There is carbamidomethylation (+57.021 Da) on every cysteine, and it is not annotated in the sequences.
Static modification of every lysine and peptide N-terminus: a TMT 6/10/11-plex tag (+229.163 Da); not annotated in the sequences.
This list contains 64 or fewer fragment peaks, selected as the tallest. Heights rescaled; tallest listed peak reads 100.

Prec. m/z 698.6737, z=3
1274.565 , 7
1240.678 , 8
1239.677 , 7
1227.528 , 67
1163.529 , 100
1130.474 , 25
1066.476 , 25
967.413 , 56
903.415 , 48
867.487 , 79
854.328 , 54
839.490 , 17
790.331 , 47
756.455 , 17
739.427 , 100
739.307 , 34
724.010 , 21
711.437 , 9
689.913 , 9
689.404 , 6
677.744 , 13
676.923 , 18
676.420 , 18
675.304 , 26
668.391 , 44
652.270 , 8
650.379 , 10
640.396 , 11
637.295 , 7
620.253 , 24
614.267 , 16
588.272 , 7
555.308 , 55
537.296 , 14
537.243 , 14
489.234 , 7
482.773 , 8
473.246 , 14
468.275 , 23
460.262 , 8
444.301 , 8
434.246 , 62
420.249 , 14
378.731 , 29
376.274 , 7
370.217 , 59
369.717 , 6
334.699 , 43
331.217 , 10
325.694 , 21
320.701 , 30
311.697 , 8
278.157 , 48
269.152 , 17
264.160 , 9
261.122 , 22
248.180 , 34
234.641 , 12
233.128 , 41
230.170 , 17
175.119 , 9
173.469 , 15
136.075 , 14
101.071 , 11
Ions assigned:
101.071  immonium Q
136.075  immonium Y
175.119  y1
230.170  cleaved tag
233.128  internal-PY-CO
234.641  b2²⁺
261.122  internal-PY
269.152  b3-H2O²⁺
278.157  b3²⁺
325.694  b4-H2O²⁺
331.217  b1
334.699  b4²⁺
370.217  b5²⁺
434.246  b6²⁺
468.275  b2
473.246  y4-CH4SO
482.773  b7²⁺
489.234  internal-PYLD
537.243  y4
537.296  b3-H2O
555.308  b3
588.272  y5-CH4SO
614.267  y10²⁺
640.396  a4
650.379  b4-H2O
652.270  y5
668.391  b4
675.304  y6-CH4SO
711.437  a5
739.307  y6
739.427  b5
790.331  y7-CH4SO
839.490  a6
854.328  y7
867.487  b6
903.415  y8-CH4SO
967.413  y8
1066.476  y9-CH4SO
1130.474  y9
1163.529  y10-CH4SO
1227.528  y10
1240.678  b9
Possible peptides: {"THSLAQPYLDSDM(+15.99)QSR": "99%"}
Modifications: oxidation on M13; Formula: C85[13C]4H141N24[15N]O31S; Mass error: -2.8 ppm; Cleavages seen: 13 of 15; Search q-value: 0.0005; Protein's organism: Chaetomium thermophilum; Order taken from the database: M13-S15

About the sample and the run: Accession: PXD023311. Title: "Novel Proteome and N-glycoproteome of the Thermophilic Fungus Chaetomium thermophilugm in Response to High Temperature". Biological source: Thermochaetoides thermophila. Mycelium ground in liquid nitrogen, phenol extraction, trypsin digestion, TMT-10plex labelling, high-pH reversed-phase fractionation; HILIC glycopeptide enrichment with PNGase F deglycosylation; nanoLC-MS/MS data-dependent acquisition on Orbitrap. Sample conditions: strain: CGMCC 3.17990; material: mycelium; medium: CCM medium; time: 3 days growth; temperature: 30, 50 and 55 °C mixed in one TMT set; fraction: 16. Proteolytic enzyme: trypsin. MS/MS on Q Exactive Plus, fragmentation by HCD.